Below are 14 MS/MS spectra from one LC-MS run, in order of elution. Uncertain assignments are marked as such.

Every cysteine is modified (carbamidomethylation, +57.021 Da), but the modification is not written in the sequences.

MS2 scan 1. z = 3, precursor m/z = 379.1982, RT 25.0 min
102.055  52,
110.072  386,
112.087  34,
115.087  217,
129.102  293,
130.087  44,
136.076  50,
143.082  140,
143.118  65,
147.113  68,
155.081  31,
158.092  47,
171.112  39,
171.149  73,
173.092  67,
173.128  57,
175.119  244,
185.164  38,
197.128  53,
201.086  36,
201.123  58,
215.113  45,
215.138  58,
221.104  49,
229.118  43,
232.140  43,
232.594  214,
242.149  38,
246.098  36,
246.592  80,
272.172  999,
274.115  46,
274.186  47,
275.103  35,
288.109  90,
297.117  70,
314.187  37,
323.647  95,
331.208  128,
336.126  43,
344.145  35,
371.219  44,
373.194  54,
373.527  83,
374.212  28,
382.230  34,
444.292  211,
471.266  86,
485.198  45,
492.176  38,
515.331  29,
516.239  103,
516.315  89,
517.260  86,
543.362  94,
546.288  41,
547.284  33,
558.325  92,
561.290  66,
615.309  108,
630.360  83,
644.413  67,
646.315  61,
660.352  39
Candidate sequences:
- HGCHTVIVGR	0.99
Fragment matches: 110.072 -> imm H | 175.119 -> y(1) | 444.292 -> y(4) | 331.208 -> y(3) | 543.362 -> y(5) | 288.109 -> b(5)-H2O^2 | 373.527 -> parent-NH3^3 | 246.592 -> b(4)^2 | 297.117 -> b(5)^2 | 644.413 -> y(6) | 373.194 -> parent-H2O^3 | 158.092 -> y(1)-NH3 | 215.113 -> y(2)-NH3 | 232.140 -> y(2) | 492.176 -> b(4) | 314.187 -> y(3)-NH3 | 112.087 -> imm R-NH3 | 382.230 -> y(7)-H2O^2

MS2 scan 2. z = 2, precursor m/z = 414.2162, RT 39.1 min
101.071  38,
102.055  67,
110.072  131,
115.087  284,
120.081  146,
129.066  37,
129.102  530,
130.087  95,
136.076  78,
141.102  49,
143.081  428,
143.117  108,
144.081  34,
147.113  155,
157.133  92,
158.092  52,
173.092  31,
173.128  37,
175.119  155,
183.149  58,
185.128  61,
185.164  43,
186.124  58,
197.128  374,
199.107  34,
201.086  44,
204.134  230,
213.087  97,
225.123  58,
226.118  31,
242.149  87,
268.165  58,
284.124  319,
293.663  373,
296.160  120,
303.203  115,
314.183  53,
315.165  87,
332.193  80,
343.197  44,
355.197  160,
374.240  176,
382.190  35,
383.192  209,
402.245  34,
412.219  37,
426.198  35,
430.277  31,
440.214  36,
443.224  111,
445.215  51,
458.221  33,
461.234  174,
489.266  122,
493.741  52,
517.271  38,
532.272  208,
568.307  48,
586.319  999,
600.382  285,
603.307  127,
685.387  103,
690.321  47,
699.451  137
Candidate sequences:
- [Gln->pyro-Glu]-QLAAEQGK	0.99
Fragment matches: 129.102 -> y(1)-H2O | 197.128 -> a(2) | 204.134 -> y(2) | 532.272 -> y(5) | 461.234 -> y(4) | 147.113 -> y(1) | 603.307 -> y(6) | 296.160 -> b(3) | 443.224 -> y(4)-H2O | 130.087 -> y(1)-NH3 | 315.165 -> y(3)-NH3 | 332.193 -> y(3) | 102.055 -> imm E | 186.124 -> y(2)-H2O | 268.165 -> a(3) | 225.123 -> b(2) | 314.183 -> y(3)-H2O | 101.071 -> imm Q

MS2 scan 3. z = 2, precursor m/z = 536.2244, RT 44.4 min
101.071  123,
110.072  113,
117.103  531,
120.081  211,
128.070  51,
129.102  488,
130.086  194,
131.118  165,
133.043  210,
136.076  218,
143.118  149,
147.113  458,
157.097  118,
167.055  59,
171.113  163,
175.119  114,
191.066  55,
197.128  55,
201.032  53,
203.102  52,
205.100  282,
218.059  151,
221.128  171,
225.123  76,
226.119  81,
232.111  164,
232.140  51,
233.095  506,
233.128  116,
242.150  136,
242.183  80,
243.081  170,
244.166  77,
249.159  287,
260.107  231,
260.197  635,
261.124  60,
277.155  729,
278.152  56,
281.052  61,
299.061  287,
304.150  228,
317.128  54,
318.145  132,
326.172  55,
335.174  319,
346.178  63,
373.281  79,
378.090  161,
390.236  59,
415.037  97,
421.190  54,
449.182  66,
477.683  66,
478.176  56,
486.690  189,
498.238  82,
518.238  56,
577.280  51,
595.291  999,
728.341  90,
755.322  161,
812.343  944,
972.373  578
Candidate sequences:
- VCGCPYGMK	0.99
Fragment matches: 595.291 -> y(5) | 812.343 -> y(7) | 972.373 -> y(8) | 129.102 -> y(1)-H2O | 147.113 -> y(1) | 335.174 -> y(3) | 260.107 -> b(2) | 136.076 -> imm Y | 133.043 -> imm C(cam) | 130.086 -> y(1)-NH3 | 486.690 -> y(8)^2 | 232.111 -> a(2) | 755.322 -> y(6) | 378.090 -> CGC internal | 318.145 -> y(3)-NH3 | 498.238 -> y(4) | 449.182 -> PYGM internal | 261.124 -> y(2)-NH3 | 478.176 -> y(8)-NH3^2 | 278.152 -> y(2) | 317.128 -> b(3)

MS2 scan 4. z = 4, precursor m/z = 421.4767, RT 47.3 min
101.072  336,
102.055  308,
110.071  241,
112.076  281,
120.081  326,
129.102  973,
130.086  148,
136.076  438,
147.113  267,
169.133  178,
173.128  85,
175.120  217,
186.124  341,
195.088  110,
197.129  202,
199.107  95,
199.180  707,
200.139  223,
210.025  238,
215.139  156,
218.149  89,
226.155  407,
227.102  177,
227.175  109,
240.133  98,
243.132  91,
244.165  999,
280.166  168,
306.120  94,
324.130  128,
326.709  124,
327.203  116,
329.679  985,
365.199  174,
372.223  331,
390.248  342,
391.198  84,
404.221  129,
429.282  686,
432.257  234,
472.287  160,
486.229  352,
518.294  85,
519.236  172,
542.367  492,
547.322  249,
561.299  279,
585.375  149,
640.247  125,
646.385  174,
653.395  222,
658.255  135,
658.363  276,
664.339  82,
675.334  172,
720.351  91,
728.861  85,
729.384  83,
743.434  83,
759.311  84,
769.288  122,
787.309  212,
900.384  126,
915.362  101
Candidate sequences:
- IIEGHYNGEQLGKPK	0.90
Fragment matches: 244.165 -> y(2) | 129.102 -> y(1)-H2O | 199.180 -> a(2) | 429.282 -> y(4) | 542.367 -> y(5) | 136.076 -> imm Y | 226.155 -> y(2)-H2O | 101.072 -> imm Q | 102.055 -> imm E | 147.113 -> y(1) | 110.071 -> imm H | 653.395 -> y(6)-NH3 | 130.086 -> y(1)-NH3 | 324.130 -> EGH internal | 327.203 -> y(6)-NH3^2 | 227.175 -> b(2) | 306.120 -> EGH-H2O internal | 720.351 -> y(13)-NH3^2 | 728.861 -> y(13)^2 | 664.339 -> y(12)^2

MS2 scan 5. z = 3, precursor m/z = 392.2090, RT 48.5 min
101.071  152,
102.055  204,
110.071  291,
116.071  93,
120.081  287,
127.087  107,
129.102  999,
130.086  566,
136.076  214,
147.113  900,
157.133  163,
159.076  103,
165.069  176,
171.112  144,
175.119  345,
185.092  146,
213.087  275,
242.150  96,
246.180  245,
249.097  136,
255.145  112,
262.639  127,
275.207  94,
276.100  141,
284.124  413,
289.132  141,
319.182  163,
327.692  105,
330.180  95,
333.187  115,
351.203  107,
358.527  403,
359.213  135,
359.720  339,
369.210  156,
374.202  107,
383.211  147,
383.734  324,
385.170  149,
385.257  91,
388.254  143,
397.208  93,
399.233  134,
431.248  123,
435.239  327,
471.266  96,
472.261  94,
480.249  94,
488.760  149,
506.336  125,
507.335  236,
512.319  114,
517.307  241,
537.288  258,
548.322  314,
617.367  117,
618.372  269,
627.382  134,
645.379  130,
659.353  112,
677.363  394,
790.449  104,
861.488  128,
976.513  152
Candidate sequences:
- TPDAIELCKK	0.99
Fragment matches: 129.102 -> y(1)-H2O | 147.113 -> y(1) | 130.086 -> y(1)-NH3 | 284.124 -> PDA internal | 358.527 -> y(9)^3 | 677.363 -> y(5) | 435.239 -> y(3) | 548.322 -> y(4) | 537.288 -> y(9)^2 | 102.055 -> imm E | 976.513 -> y(8) | 488.760 -> y(8)^2 | 385.170 -> b(4) | 171.112 -> a(2) | 861.488 -> y(7) | 431.248 -> y(7)^2 | 659.353 -> y(5)-H2O | 790.449 -> y(6) | 330.180 -> y(5)-H2O^2 | 480.249 -> b(5)-H2O | 275.207 -> y(2) | 397.208 -> PDAI internal

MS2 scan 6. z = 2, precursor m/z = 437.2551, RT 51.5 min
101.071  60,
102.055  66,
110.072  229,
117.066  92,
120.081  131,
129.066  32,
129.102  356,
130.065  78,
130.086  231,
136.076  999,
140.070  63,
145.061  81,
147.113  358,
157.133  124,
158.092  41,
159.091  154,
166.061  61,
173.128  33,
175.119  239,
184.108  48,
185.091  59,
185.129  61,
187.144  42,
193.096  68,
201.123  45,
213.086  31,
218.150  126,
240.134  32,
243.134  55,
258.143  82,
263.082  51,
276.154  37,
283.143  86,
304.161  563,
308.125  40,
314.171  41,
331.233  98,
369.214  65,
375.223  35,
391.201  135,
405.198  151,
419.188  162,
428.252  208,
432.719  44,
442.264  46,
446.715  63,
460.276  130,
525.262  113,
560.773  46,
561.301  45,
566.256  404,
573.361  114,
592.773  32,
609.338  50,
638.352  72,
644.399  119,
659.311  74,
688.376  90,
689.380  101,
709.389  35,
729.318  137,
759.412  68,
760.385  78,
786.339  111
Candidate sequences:
- QTALELAK	0.99
Fragment matches: 147.113 -> y(1) | 129.102 -> y(1)-H2O | 130.086 -> y(1)-NH3 | 428.252 -> parent-H2O^2 | 460.276 -> y(4) | 218.150 -> y(2) | 644.399 -> y(6) | 573.361 -> y(5) | 525.262 -> b(5)-H2O | 331.233 -> y(3) | 283.143 -> b(3)-H2O | 638.352 -> b(6)-H2O | 102.055 -> imm E | 101.071 -> a(1) | 442.264 -> y(4)-H2O | 201.123 -> y(2)-NH3 | 314.171 -> ALE internal | 709.389 -> b(7)-H2O | 213.086 -> b(2)-NH3

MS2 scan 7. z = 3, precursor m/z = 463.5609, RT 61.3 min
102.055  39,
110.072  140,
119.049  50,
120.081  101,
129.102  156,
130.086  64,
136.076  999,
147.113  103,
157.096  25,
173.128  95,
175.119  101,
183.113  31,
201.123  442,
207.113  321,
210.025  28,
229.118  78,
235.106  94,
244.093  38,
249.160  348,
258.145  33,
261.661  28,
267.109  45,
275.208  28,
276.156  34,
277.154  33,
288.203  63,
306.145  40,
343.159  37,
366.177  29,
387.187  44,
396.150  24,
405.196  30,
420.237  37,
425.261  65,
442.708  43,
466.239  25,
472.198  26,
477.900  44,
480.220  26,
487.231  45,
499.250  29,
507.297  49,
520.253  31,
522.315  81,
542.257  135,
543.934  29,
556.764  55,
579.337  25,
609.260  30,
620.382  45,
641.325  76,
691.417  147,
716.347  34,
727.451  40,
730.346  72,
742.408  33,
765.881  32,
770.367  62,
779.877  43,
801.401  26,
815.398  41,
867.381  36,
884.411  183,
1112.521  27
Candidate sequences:
- YIDINEVHEEK	0.99
Fragment matches: 136.076 -> imm Y | 201.123 -> ID-CO internal | 249.160 -> a(2) | 884.411 -> y(7) | 129.102 -> y(1)-H2O | 110.072 -> imm H | 542.257 -> y(4) | 147.113 -> y(1) | 229.118 -> ID internal | 641.325 -> y(5) | 730.346 -> b(6)-H2O | 130.086 -> y(1)-NH3 | 770.367 -> y(6) | 556.764 -> y(9)^2 | 267.109 -> HE internal | 387.187 -> y(3)-H2O | 442.708 -> y(7)^2 | 102.055 -> imm E | 244.093 -> NE internal | 343.159 -> DIN internal | 867.381 -> y(7)-NH3 | 276.156 -> y(2) | 258.145 -> y(2)-H2O | 277.154 -> b(2) | 405.196 -> y(3) | 499.250 -> y(8)^2 | 366.177 -> EVH internal | 1112.521 -> y(9) | 480.220 -> NEVH internal | 396.150 -> HEE internal

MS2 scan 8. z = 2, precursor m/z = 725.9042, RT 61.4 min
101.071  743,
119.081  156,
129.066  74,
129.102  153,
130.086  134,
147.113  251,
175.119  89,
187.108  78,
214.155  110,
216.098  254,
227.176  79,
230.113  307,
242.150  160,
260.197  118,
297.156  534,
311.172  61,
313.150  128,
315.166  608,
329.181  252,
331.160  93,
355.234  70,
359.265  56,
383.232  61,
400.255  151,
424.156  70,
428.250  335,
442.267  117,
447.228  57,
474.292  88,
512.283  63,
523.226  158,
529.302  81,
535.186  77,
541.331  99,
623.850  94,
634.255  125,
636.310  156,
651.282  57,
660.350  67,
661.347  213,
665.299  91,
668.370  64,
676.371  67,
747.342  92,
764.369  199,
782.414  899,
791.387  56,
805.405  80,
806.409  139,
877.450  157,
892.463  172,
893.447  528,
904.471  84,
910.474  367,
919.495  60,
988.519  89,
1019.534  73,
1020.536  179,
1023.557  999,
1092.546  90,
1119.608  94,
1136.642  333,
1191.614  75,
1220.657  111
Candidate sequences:
- VSQILQGGGHDVIK	0.99
Fragment matches: 1023.557 -> y(10) | 782.414 -> y(8) | 101.071 -> imm Q | 315.166 -> b(3) | 297.156 -> b(3)-H2O | 893.447 -> y(9)-NH3 | 910.474 -> y(9) | 428.250 -> b(4) | 1136.642 -> y(11) | 216.098 -> SQ internal | 329.181 -> SQI internal | 147.113 -> y(1) | 892.463 -> y(9)-H2O | 242.150 -> QI internal | 129.102 -> y(1)-H2O | 400.255 -> a(4) | 130.086 -> y(1)-NH3 | 260.197 -> y(2) | 442.267 -> SQIL internal | 214.155 -> QI-CO internal | 541.331 -> b(5) | 1119.608 -> y(11)-NH3 | 623.850 -> y(12)-H2O^2 | 1092.546 -> b(11) | 474.292 -> y(4) | 227.176 -> IL internal | 187.108 -> b(2) | 1191.614 -> b(12) | 355.234 -> QIL internal | 676.371 -> y(13)^2 | 668.370 -> y(6) | 512.283 -> y(10)^2 | 311.172 -> SQI-H2O internal | 447.228 -> y(9)-NH3^2 | 359.265 -> y(3)

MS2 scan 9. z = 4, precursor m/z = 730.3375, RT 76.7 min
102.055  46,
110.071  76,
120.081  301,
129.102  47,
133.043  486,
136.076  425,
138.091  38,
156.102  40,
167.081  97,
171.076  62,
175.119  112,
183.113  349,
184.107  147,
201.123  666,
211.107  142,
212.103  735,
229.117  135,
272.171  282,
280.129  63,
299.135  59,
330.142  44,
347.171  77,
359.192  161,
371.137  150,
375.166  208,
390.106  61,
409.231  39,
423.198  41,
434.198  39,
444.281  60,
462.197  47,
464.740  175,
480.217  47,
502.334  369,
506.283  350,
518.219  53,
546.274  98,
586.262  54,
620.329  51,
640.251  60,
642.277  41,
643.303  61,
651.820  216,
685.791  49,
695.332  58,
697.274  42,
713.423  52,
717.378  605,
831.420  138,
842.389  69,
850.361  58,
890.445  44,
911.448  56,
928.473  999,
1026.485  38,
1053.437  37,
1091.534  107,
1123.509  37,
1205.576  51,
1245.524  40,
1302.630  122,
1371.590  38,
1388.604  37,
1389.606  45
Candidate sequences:
- EVCGGDLHGPTGTFTSPNYPNPNPHPR	0.99
Fragment matches: 928.473 -> y(8) | 212.103 -> PN internal | 201.123 -> a(2) | 717.378 -> y(6) | 133.043 -> imm C(cam) | 136.076 -> imm Y | 506.283 -> y(4) | 120.081 -> imm F | 272.171 -> y(2) | 651.820 -> y(11)^2 | 375.166 -> PNY internal | 464.740 -> y(8)^2 | 359.192 -> y(6)^2 | 371.137 -> b(3)-H2O | 184.107 -> PN-CO internal | 211.107 -> b(2)-H2O | 831.420 -> y(7) | 229.117 -> b(2) | 1302.630 -> y(11) | 175.119 -> y(1) | 1091.534 -> y(9) | 546.274 -> y(9)^2 | 110.071 -> imm H | 643.303 -> y(11)-NH3^2 | 390.106 -> CGGD internal | 299.135 -> SPN internal | 695.332 -> y(12)^2 | 911.448 -> y(8)-NH3 | 586.262 -> PNYPN internal | 620.329 -> y(5) | 1205.576 -> y(10) | 462.197 -> SPNY internal | 102.055 -> a(1) | 423.198 -> GDLH internal | 409.231 -> y(3)

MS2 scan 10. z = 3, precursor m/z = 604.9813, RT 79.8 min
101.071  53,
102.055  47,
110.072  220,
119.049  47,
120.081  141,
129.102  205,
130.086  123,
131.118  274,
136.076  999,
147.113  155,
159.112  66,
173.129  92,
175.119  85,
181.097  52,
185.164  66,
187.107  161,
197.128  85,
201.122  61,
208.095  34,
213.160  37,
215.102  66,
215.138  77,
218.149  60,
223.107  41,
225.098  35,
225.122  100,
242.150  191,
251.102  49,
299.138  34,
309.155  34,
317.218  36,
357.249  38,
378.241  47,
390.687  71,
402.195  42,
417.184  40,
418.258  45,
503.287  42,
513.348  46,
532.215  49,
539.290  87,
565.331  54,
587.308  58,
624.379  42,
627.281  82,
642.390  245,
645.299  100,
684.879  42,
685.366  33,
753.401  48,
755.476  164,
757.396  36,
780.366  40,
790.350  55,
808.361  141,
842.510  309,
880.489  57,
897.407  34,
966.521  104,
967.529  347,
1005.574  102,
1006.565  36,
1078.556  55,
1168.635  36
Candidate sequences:
- GSYHSLYYSIERPLK	0.99
Fragment matches: 136.076 -> imm Y | 842.510 -> y(7) | 642.390 -> y(5) | 110.072 -> imm H | 129.102 -> y(1)-H2O | 755.476 -> y(6) | 147.113 -> y(1) | 808.361 -> b(7) | 130.086 -> y(1)-NH3 | 1005.574 -> y(8) | 645.299 -> b(6) | 173.129 -> SL-CO internal | 627.281 -> b(6)-H2O | 201.122 -> SL internal | 790.350 -> b(7)-H2O | 532.215 -> b(5) | 251.102 -> SY internal | 753.401 -> y(12)^2 | 102.055 -> imm E | 378.241 -> y(6)^2 | 513.348 -> y(4) | 624.379 -> y(5)-H2O | 503.287 -> y(8)^2 | 684.879 -> y(11)^2 | 223.107 -> SY-CO internal | 780.366 -> a(7) | 357.249 -> y(3) | 1168.635 -> y(9) | 225.098 -> HS internal

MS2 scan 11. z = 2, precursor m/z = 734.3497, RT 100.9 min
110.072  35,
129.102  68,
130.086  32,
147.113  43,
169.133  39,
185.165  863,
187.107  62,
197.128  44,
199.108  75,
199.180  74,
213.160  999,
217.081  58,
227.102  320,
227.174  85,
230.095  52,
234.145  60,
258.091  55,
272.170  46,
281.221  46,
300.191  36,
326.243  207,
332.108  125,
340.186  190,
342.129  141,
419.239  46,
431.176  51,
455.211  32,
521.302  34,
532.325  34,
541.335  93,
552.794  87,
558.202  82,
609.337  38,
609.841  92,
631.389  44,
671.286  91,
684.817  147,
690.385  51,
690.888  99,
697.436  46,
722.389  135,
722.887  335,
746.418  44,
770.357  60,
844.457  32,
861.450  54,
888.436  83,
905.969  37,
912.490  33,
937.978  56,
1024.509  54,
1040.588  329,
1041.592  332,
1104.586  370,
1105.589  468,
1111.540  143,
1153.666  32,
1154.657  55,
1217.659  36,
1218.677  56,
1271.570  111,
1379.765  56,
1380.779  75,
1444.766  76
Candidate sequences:
- VPCSYDDVLFPR	0.90
Fragment matches: 684.817 -> y(11)^2 | 1111.540 -> y(9) | 1271.570 -> y(10) | 1024.509 -> y(8) | 861.450 -> y(7) | 272.170 -> y(2) | 419.239 -> y(3) | 631.389 -> y(5) | 197.128 -> b(2) | 746.418 -> y(6) | 169.133 -> a(2) | 532.325 -> y(4)
Another precursor seems to contribute: VLIVSEDPELPYM[Oxidation]RPPLSK/3 at m/z 733.73, with 147.113 -> y(1) | 213.160 -> b(2) | 234.145 -> y(2) | 326.243 -> b(3) | 541.335 -> y(5) | 697.436 -> y(6) | 1104.586 -> y(9)

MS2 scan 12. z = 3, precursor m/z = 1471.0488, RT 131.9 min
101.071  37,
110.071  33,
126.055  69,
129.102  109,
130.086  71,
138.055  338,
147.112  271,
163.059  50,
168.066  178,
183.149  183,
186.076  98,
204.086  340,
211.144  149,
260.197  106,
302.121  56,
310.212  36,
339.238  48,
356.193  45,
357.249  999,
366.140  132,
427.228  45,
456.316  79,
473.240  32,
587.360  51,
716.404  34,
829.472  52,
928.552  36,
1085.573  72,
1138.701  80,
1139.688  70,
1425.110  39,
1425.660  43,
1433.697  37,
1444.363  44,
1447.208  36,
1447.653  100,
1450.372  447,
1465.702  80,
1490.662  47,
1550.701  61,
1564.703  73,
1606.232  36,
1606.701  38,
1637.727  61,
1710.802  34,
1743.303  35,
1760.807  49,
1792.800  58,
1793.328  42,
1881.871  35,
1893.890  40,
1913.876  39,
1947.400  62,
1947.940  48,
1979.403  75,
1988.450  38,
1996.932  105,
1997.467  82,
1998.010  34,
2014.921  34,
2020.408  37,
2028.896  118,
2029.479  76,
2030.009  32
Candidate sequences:
- LNQATVTSNRPGLFYGQCSEICGSNHSFM[Oxidation]PIVLEMVPLK	0.90
Fragment matches: 357.249 -> y(3) | 147.112 -> y(1) | 129.102 -> y(1)-H2O | 260.197 -> y(2) | 1447.653 -> y(25)-H2O^2 | 1138.701 -> y(10) | 456.316 -> y(4) | 1085.573 -> b(10) | 130.086 -> y(1)-NH3 | 829.472 -> y(7) | 587.360 -> y(5) | 339.238 -> y(3)-H2O | 427.228 -> b(4) | 356.193 -> b(3) | 101.071 -> imm Q | 928.552 -> y(8) | 310.212 -> PIV internal | 716.404 -> y(6) | 110.071 -> imm H | 473.240 -> VLEM internal

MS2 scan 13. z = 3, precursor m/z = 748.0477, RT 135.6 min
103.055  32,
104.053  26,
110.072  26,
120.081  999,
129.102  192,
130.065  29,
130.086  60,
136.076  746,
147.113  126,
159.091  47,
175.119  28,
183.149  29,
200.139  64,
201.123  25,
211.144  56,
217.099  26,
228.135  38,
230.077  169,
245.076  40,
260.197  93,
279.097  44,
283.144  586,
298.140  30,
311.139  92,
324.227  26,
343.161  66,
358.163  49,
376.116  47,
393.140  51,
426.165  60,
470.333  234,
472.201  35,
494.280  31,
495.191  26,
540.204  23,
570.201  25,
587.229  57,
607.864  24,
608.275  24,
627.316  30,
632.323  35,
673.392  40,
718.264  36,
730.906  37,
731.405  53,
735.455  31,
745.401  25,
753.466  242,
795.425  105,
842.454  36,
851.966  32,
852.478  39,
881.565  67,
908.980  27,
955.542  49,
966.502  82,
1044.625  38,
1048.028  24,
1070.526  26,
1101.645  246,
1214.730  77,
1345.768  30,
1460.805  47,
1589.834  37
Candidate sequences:
- FYDNIEDMIGYKPWPLIK	0.99
Fragment matches: 120.081 -> imm F | 136.076 -> imm Y | 283.144 -> a(2) | 1101.645 -> y(9) | 753.466 -> y(6) | 470.333 -> y(4) | 129.102 -> y(1)-H2O | 230.077 -> DN internal | 147.113 -> y(1) | 795.425 -> y(13)^2 | 260.197 -> y(2) | 311.139 -> b(2) | 966.502 -> y(16)^2 | 1214.730 -> y(10) | 881.565 -> y(7) | 343.161 -> DNI internal | 200.139 -> NI-CO internal | 130.086 -> y(1)-NH3 | 426.165 -> b(3) | 211.144 -> PL internal | 731.405 -> y(12)^2+i | 393.140 -> YDN internal | 358.163 -> IED internal | 159.091 -> imm W | 1460.805 -> y(12) | 376.116 -> EDM internal | 279.097 -> YD internal | 245.076 -> ED internal | 673.392 -> y(11)^2 | 1044.625 -> y(8) | 228.135 -> NI internal | 730.906 -> y(12)^2 | 1589.834 -> y(13) | 472.201 -> DNIE internal | 851.966 -> y(14)^2 | 1345.768 -> y(11) | 183.149 -> PL-CO internal | 908.980 -> y(15)^2 | 324.227 -> PLI internal | 104.053 -> imm M | 1048.028 -> y(17)^2 | 607.864 -> y(10)^2 | 540.204 -> b(4)

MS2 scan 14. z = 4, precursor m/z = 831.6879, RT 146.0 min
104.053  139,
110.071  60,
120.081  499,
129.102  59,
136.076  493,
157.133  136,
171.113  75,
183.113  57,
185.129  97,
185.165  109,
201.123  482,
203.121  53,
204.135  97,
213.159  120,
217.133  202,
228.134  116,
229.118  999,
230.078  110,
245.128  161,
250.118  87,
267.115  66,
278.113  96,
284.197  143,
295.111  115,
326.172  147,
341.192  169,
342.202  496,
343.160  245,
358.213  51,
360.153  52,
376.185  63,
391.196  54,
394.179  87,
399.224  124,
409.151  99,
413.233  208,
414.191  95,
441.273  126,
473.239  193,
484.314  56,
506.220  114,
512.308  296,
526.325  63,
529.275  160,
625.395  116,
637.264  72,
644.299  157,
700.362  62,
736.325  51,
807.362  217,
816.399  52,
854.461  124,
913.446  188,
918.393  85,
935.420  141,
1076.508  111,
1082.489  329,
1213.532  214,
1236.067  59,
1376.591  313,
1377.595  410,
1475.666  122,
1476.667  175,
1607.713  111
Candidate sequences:
- TAIAAAQSGTPGPVFVELPLDVLYPYFMVEK	0.60
Fragment matches: 120.081 -> imm F | 136.076 -> imm Y | 913.446 -> y(7) | 104.053 -> imm M | 1076.508 -> y(8) | 129.102 -> y(1)-H2O | 816.399 -> y(6)

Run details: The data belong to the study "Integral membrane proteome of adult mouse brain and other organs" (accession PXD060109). Material from Mus musculus was analysed. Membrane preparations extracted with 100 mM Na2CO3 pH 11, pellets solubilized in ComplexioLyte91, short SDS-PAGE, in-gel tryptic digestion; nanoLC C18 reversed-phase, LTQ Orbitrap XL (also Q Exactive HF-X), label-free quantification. Conditions of this sample: genotype: wild type; material: kidney; extract: integral membrane fraction (carbonate-extracted); time: adult. Cleavage enzyme: trypsin.